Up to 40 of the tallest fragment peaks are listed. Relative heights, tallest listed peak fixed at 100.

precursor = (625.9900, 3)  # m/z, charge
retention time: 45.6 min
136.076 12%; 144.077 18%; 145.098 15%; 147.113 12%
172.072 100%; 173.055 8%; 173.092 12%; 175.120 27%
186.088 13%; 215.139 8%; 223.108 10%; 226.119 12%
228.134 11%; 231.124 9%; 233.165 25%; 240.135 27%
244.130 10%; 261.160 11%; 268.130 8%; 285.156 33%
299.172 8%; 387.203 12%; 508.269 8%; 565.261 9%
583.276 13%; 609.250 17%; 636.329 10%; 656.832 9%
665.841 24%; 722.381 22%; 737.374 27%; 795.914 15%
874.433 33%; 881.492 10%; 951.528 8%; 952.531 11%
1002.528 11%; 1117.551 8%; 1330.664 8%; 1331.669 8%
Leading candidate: (+43.01)-QIFLGGVDKHTQFWR picked at isotope +1
Confidence: 70%
Next best: (+43.01)-Q(+0.98)IFLGGVDKHTQFWR, probability 20%
The extra dalton could be deamidation or an isotope peak.
From protein: ADP/ATP translocase 3 (SLC25A6, P12236)
Residues: 97-111
Precursor neutral mass: 1874.948 Da (M+1 peak)
Matched peaks (first sequence): 144.077 [a1], 172.072 [b1], 175.120 [y1], 228.134 [internal LGG], 233.165 [internal IF-CO], 244.130 [internal DK], 261.160 [internal IF], 268.130 [b2-NH3], 285.156 [b2], 508.269 [y3], 636.329 [y4], 656.832 [y11-H2O++], 665.841 [y11++], 722.381 [y12++], 737.374 [y5], 795.914 [y13++], 874.433 [y6], 1002.528 [y7], 1117.551 [y8], 1330.664 [y11], 1331.669 [y11 13C]

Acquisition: The sample derives from Homo sapiens. Recorded for this sample: material: lung tissue; clinical group: lung squamous cell carcinoma tumor; method: label-free LC-MS/MS, Q Exactive, basic reversed-phase fractionation; fraction: bRPLC fraction 03. Proteolytic enzyme: trypsin. Fragmentation was done with HCD.